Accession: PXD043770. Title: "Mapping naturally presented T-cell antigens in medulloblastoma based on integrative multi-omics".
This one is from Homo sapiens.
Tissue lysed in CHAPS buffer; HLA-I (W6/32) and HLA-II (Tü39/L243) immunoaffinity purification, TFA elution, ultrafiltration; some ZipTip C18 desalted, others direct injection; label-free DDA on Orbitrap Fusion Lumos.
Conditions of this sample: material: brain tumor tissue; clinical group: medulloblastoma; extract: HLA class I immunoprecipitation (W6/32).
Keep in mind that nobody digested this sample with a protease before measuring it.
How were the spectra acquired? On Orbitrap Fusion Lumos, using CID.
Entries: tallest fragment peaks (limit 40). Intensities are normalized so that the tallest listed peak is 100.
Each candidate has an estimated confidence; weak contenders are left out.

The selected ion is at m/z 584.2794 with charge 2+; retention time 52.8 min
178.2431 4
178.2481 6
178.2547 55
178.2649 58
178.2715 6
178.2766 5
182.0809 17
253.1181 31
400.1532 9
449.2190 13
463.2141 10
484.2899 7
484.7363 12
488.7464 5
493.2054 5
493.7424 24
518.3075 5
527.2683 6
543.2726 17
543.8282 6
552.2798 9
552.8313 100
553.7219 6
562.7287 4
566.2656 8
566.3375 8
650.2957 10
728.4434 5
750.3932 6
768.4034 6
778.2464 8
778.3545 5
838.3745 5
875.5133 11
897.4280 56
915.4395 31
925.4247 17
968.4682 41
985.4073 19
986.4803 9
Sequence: EIFQHLM[Oxidation]AY [confident]
Formula: C54H78N12O15S
Backbone bonds with an ion: 6 of 8
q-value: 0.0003
Protein's organism: Homo sapiens
Assigned peaks: y1+ = 182.0809, y2+ = 253.1181, y3+ = 400.1532, b7-H2O++ = 449.2190, y7++ = 463.2141, b8-H2O++ = 484.7363, b8++ = 493.7424, p-CH4SO++ = 552.2798, y5+ = 650.2957, b6-H2O+ = 750.3932, b6+ = 768.4034, y6+ = 778.3545, b7-H2O+ = 897.4280, b7+ = 915.4395, y7+ = 925.4247, b8-H2O+ = 968.4682, b8+ = 986.4803